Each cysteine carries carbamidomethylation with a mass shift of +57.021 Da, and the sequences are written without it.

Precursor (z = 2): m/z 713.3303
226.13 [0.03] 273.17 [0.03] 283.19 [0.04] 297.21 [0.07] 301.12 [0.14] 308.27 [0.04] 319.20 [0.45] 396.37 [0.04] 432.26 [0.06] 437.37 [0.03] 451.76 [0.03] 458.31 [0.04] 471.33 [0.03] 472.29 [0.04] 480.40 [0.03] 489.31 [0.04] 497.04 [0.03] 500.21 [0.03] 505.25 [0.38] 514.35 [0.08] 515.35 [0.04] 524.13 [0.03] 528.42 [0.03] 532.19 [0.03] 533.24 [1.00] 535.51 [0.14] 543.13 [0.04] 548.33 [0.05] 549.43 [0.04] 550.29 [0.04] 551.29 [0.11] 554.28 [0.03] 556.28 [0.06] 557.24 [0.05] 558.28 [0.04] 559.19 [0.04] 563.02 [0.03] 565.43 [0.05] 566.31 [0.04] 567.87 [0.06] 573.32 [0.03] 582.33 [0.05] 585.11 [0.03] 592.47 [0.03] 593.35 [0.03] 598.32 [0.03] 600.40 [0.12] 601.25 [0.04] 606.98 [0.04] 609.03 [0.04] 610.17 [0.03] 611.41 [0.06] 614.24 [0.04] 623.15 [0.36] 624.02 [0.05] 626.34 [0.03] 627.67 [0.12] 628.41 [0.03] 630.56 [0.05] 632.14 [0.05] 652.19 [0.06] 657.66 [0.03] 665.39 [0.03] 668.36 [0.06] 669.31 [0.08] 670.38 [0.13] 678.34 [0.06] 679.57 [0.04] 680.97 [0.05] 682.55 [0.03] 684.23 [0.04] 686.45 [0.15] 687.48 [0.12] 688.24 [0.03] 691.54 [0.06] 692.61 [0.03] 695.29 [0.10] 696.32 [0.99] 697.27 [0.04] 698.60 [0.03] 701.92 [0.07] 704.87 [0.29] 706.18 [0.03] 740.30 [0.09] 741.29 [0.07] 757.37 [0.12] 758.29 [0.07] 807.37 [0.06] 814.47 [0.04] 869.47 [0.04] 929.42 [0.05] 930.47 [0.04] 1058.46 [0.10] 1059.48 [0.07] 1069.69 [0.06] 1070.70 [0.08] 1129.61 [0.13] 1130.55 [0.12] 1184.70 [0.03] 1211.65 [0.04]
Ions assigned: 623.15 = b12++, 686.45 = b6+, 1129.61 = b11+, 757.37 = b7+, 1058.46 = b10+, 740.30 = y7+, 1059.48 = b10+ isotope, 297.21 = y2+, 758.29 = b7+ isotope, 668.36 = b6-H2O+, 869.47 = y8+, 1211.65 = y11+, 458.31 = b4+, 814.47 = b8+
Ranked matches:
1. TISRVEAGDEADY | 99%
Mods: none
Molecular formula: C59H92N16O25
Error: +2.9 ppm
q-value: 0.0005
Source protein: Immunoglobulin lambda variable 3-21 (IGLV3-21, P80748)
Protein's organism: Homo sapiens

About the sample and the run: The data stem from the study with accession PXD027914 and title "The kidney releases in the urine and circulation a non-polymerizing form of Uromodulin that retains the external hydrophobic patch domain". The sample material stems from Homo sapiens. Immunoprecipitation with anti-THP+EHP antibody; urea denaturation, TCEP reduction, chloroacetamide alkylation, PNGase F deglycosylation, trypsin/LysC or chymotrypsin digestion, C18 cleanup; Orbitrap Fusion Lumos (CID or EThcD) or Exploris 480 with FAIMS. Sample conditions: method: Orbitrap Fusion Lumos, chymotrypsin digest, CID. The enzyme used for digestion was chymotrypsin. Dissociation method: CID. Low-resolution MS/MS; allow 0.5 m/z on fragment masses.